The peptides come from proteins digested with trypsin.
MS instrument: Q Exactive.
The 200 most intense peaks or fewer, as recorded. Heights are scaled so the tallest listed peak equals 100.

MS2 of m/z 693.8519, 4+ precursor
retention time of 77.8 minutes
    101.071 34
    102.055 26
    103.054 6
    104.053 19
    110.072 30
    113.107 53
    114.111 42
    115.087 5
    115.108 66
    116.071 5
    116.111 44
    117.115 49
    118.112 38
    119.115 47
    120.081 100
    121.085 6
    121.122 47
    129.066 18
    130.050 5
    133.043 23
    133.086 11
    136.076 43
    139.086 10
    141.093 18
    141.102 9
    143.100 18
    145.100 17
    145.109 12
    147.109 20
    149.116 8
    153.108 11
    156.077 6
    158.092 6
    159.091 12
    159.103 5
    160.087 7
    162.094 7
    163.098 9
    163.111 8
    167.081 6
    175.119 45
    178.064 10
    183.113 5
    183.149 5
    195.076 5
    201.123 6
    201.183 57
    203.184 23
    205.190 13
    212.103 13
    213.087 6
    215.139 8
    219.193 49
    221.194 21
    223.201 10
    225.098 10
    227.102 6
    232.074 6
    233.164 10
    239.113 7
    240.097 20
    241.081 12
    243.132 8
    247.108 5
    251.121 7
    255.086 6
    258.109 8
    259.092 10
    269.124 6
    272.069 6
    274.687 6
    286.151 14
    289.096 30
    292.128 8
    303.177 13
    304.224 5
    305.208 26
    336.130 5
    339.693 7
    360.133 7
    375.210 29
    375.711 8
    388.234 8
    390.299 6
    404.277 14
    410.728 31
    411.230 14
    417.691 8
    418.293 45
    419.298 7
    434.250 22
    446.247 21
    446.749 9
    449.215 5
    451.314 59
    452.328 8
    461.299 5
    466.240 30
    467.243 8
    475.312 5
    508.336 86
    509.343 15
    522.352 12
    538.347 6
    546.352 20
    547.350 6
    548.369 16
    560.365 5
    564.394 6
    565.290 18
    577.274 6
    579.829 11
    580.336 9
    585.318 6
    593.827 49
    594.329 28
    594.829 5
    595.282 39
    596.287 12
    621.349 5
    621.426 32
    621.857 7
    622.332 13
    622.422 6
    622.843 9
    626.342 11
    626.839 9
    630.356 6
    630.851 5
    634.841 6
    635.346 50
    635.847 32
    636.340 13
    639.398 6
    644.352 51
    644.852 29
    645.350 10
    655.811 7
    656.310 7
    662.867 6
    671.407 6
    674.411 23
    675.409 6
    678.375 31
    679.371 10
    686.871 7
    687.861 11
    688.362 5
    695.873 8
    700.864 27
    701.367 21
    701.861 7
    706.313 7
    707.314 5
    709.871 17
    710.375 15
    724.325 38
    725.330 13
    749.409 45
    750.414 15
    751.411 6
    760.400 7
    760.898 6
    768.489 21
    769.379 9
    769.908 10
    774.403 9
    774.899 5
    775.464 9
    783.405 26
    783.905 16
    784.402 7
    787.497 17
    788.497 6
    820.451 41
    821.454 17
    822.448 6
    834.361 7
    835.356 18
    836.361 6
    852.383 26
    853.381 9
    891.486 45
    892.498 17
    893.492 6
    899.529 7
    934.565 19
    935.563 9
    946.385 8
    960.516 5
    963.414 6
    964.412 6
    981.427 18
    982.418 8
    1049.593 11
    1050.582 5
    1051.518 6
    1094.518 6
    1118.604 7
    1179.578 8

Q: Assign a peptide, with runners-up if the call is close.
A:
* [iTRAQ8plex]-LQQLFN[Deamidated]HTMFILEQEEYQR (99%)

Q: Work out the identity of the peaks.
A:
* 101.071 = imm. Q
* 102.055 = imm. E
* 104.053 = imm. M
* 110.072 = imm. H
* 113.107 = reporter ion
* 114.111 = reporter ion
* 115.108 = reporter ion
* 116.111 = reporter ion
* 117.115 = reporter ion
* 118.112 = reporter ion
* 119.115 = reporter ion
* 121.122 = reporter ion
* 136.076 = imm. Y
* 158.092 = y(1)-17
* 175.119 = y(1)
* 286.151 = y(2)-17
* 303.177 = y(2)
* 390.299 = a(1)
* 417.691 = y(6)-18(2+)
* 418.293 = b(1)
* 419.298 = b(1)+i
* 449.215 = y(3)-17
* 466.240 = y(3)
* 467.243 = y(3)+i
* 546.352 = b(2)
* 547.350 = b(2)+i
* 577.274 = y(4)-18
* 585.318 = b(7)-17(2+)
* 593.827 = b(7)(2+)
* 594.329 = b(7)(2+)+i
* 594.829 = b(7)(2+)+2i
* 595.282 = y(4)
* 596.287 = y(4)+i
* 635.346 = b(8)-18(2+)
* 635.847 = b(8)-18(2+)+i
* 644.352 = b(8)(2+)
* 644.852 = b(8)(2+)+i
* 645.350 = b(8)(2+)+2i
* 674.411 = b(3)
* 675.409 = b(3)+i
* 700.864 = b(9)-18(2+)
* 701.367 = b(9)-18(2+)+i
* 706.313 = y(5)-18
* 707.314 = y(5)-18+i
* 709.871 = b(9)(2+)
* 710.375 = b(9)(2+)+i
* 724.325 = y(5)
* 725.330 = y(5)+i
* 774.403 = b(10)-18(2+)
* 774.899 = b(10)-18(2+)+i
* 783.405 = b(10)(2+)
* 783.905 = b(10)(2+)+i
* 784.402 = b(10)(2+)+2i
* 787.497 = b(4)
* 788.497 = b(4)+i
* 835.356 = y(6)-17
* 836.361 = y(6)-17+i
* 852.383 = y(6)
* 853.381 = y(6)+i
* 934.565 = b(5)
* 935.563 = b(5)+i
* 963.414 = y(7)-18
* 964.412 = y(7)-18+i
* 981.427 = y(7)
* 1049.593 = b(6)
* 1094.518 = y(8)

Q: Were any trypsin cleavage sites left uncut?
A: There are none.